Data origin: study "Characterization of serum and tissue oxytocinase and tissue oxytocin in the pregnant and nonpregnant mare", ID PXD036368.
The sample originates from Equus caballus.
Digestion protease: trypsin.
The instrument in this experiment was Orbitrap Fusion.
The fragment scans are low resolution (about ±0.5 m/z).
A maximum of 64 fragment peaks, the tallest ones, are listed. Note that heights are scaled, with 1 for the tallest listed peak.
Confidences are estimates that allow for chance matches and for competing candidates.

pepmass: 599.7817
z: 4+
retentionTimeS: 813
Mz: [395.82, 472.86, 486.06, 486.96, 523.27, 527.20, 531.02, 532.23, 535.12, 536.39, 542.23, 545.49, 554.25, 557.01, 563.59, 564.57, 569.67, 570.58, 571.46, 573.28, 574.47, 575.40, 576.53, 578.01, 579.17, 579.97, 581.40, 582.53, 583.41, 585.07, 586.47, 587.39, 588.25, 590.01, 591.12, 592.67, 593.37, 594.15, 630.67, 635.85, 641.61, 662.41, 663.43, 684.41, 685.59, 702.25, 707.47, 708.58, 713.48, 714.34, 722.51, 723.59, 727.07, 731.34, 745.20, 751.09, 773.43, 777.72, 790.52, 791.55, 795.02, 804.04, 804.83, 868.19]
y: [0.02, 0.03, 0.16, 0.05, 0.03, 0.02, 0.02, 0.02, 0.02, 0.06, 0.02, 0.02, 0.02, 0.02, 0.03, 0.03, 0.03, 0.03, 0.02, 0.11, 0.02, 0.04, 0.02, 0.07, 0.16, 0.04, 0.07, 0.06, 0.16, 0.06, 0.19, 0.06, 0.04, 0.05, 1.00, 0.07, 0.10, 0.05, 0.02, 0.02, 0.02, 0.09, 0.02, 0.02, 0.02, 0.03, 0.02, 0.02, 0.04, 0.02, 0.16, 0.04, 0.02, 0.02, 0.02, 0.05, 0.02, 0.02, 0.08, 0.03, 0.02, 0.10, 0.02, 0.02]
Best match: EAGHQGPLHQC[Carbamidomethyl]DIYQSTQAGAK (99%)
Modified residues: carbamidomethylation on C11
Elemental formula: C100H154N32O35S
Calculated mass: 2395.0975 Da
Error: +0.1 ppm
Explained intensity: 41%
Bonds covered: 5 of 21
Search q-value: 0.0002
Taxon: Equus caballus
Observed mass: 2395.098 Da
Residues the ladder does not order: E1-Q5, G6-C11, D12-I13, Y14-Q15, T17-K22
Explained peaks:
591.12	y11^2
579.17	b15^3
722.51	b13^2
804.04	b14^2 or y14^2
662.41	y7
575.40	y6
523.27	b5
663.43	y7+i